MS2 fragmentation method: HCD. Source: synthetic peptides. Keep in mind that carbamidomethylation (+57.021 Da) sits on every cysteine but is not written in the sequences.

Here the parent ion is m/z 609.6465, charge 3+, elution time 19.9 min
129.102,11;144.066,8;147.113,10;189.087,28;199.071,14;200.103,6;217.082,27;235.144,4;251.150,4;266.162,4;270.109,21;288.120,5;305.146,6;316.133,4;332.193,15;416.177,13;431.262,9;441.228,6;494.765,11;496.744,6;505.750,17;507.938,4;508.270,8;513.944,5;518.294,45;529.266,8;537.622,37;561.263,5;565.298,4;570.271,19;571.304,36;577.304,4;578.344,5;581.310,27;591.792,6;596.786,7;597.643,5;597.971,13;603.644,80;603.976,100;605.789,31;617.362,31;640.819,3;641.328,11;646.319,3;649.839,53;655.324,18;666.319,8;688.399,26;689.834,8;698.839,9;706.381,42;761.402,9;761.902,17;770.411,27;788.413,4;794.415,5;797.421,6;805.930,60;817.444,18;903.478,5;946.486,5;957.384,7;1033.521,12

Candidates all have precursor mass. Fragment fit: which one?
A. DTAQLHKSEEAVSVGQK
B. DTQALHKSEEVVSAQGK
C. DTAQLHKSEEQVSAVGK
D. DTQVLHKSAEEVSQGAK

Answer: A
Matched b and y fragment ions: 26 for A, 18 for B, 19 for C and 3 for D.

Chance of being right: 99%
Peak assignments:
- prec-NH3+++, 603.976
- prec-H2O+++, 603.644
- y15++, 805.930
- y12++, 649.839
- y5, 518.294
- y13++, 706.381
- y15+++, 537.622
- y16+++, 571.304
- y6, 617.362
- b11++, 605.789
- a2, 189.087
- y11++, 581.310
- y14++, 770.411
- b2, 217.082
- y7, 688.399
- b3-H2O, 270.109
- b10++, 570.271
- b12++, 655.324
- y8, 817.444
- y14-NH3++, 761.902
- b9++, 505.750
- y3, 332.193
- b2-H2O, 199.071
- b4, 416.177
- y10, 1033.521
- y1-H2O, 129.102
- y12-NH3++, 641.328
- y1, 147.113
- y14-H2O++, 761.402
- b13++, 698.839
- y4, 431.262
- b6, 666.319
- b13-H2O++, 689.834
- b5, 529.266
- b11-H2O++, 596.786
- b9-H2O++, 496.744
- internal AQ, 200.103
- b8++, 441.228
- y15-NH3++, 797.421
- y9, 946.486
- b7, 794.415
- b3, 288.120
- b10-H2O++, 561.263
- y14+++, 513.944
- internal LH, 251.150
- internal HK, 266.162
- b12-H2O++, 646.319